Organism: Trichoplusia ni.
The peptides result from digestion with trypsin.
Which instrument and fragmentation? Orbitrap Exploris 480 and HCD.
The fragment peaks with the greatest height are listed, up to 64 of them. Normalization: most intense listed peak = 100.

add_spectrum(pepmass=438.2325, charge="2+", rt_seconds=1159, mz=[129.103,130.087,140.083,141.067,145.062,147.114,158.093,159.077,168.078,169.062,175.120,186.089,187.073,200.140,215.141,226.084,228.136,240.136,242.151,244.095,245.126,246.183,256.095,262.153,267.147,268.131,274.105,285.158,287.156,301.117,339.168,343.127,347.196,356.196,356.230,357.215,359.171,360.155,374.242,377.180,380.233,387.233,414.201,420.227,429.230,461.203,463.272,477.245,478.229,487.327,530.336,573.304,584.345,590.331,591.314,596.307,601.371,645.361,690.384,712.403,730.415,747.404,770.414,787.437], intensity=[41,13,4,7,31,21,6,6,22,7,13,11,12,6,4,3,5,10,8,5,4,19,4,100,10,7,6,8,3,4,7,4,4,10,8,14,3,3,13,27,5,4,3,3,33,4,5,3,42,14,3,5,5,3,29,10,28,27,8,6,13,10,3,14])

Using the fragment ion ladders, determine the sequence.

The neutral mass calculated from the precursor m/z 438.2325 and charge 2+ is 874.450 Da.

With water plus a proton (19.018) as the starting point, the y ladder from the C-terminus reads:
y1 175.120: +156.102 = R
y2 262.153: +87.033 = S
y3 377.180: +115.027 = possibly D
y4 478.229: +101.049 = T
y5 591.314: +113.085 = L/I
y6 690.384: +99.070 = V
y7 747.404: +57.020 = G
What remains between the final y ion and the whole peptide (MH+)? 128.05 = Q

b ladder, read from the N-terminal end, beginning with a proton (1.007):
b2 186.089: +185.082 = perhaps A + N, or G + Q (order unknown)
b3 285.158: +99.069 = V

These steps get as far as QGVLT[115.027]SR, leaving the gaps open. Any L could be I.

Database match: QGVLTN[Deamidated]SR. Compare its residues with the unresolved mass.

115.027 = N[Deamidated] (calculated 115.027)
Peptide mass: 874.451 Da (calculated).

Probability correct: 99%
Peak assignments: 175.120 y1; 262.153 y2; 377.180 y3; 478.229 y4; 591.314 y5; 690.384 y6; 747.404 y7; 186.089 b2; 285.158 b3; 245.126 y2-NH3; 359.171 y3-H2O; 360.155 y3-NH3; 461.203 y4-NH3; 573.304 y5-H2O; 287.156 y5-H2O++; 168.078 b2-H2O; 169.062 b2-NH3; 267.147 b3-H2O; 268.131 b3-NH3; 380.233 b4-H2O; 596.307 b6-H2O; 158.093 a2; 429.230 parent-H2O++; 215.141 int(LT)